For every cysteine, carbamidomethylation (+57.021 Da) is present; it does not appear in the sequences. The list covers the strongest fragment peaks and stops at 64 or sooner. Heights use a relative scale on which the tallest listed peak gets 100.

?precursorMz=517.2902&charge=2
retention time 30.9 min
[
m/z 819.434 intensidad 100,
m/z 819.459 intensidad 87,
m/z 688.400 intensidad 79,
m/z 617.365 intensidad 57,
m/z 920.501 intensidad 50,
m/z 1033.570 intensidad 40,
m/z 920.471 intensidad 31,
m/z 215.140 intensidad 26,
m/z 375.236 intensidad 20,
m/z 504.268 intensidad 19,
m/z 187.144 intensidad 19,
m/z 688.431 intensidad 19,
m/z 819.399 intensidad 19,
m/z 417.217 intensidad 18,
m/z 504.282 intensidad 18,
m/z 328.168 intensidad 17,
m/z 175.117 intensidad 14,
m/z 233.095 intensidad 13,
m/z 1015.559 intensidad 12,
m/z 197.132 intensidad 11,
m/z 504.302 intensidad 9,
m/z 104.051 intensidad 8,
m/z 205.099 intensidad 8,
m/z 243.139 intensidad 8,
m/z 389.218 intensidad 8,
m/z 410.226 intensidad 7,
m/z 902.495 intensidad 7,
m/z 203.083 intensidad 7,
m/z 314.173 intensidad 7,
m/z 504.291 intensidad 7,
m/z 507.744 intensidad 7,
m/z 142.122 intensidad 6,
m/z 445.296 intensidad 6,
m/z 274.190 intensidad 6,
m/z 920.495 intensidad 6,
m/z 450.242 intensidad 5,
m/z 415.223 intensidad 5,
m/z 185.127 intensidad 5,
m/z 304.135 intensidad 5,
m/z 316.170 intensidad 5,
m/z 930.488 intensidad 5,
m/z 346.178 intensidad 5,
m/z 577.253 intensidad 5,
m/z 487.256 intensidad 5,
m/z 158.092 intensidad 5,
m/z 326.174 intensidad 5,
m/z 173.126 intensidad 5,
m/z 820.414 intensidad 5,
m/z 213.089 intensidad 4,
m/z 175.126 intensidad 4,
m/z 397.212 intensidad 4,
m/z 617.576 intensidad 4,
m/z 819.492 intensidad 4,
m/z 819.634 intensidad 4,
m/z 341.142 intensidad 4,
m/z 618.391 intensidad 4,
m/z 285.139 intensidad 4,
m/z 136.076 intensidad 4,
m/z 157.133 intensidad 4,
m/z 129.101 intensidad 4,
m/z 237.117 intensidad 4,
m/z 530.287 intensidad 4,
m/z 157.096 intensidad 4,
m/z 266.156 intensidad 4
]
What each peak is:
175.12 y1 +R
274.19 y2 +V
375.24 y3 +T
504.28 y4 +E
617.37 y5 +I
688.40 y6 +A
819.43 y7 +M
410.23 y7^2+
920.50 y8 +T
215.14 b2 +IT
346.18 b3 +M
417.22 b4 +A
158.09 y1-NH3
487.26 y4-NH3
197.13 b2-H2O
328.17 b3-H2O
187.14 a2
1033.57 p
203.08 int MA
205.10 int TM-CO
233.10 int TM
304.14 int TMA
314.17 int AIE
316.17 int MAI
415.22 int AIET
104.05 imm M
Best match: ITMAIETVR [0.99]
Chemical formula: C44H80N12O14S
Calculated monoisotopic mass: 1032.5638 Da
Error: +2.0 ppm
Intensity explained: 56%
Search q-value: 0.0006
Organism: Mus musculus
Precursor neutral mass: 1032.566 Da
Residues the ladder does not order: none

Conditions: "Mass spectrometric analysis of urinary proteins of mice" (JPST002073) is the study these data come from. Biological source: Mus musculus. The study identifies urinary proteins that rise when proximal tubular endocytic uptake via megalin is lost. Urine from conditional megalin knockout mice was compared with control mice, and urine from cilastatin-treated C57BL/6J mice with vehicle-treated mice, with four mice per group and two injections per sample. Experimental condition: material: urine. Protease used: trypsin. Measured on TripleTOF 5600.